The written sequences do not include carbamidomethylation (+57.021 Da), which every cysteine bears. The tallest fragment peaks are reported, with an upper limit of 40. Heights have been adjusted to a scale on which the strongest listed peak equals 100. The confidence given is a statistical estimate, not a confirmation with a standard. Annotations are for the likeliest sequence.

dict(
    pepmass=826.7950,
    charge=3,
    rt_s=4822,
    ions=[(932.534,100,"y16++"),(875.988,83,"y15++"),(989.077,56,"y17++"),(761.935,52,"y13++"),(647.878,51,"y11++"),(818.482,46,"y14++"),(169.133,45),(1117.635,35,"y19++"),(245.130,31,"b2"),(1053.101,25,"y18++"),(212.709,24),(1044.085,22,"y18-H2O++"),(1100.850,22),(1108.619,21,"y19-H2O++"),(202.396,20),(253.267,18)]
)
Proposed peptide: LMEQLLDILDAQLQALRPIER
Confidence: 90%
Runners-up: nothing close
Modifications: none
Calculated mass: 2477.3676 Da
Precursor error: -1.8 ppm
Share of listed intensity explained: 80%
Bond coverage: 8 of 20
Neutral mass: 2477.363 Da
Order not fixed by the main ion series: L1-M2, L9-D10, A11-R21

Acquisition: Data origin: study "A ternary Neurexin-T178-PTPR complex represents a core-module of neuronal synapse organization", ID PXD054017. The study covers Mus musculus and Rattus norvegicus. Experimental condition: genotype: T178B knockdown (shRNA); treatment: affinity purification with anti-PTPRS; method: Q Exactive HF-X, HCD top25. The peptides come from proteins digested with trypsin.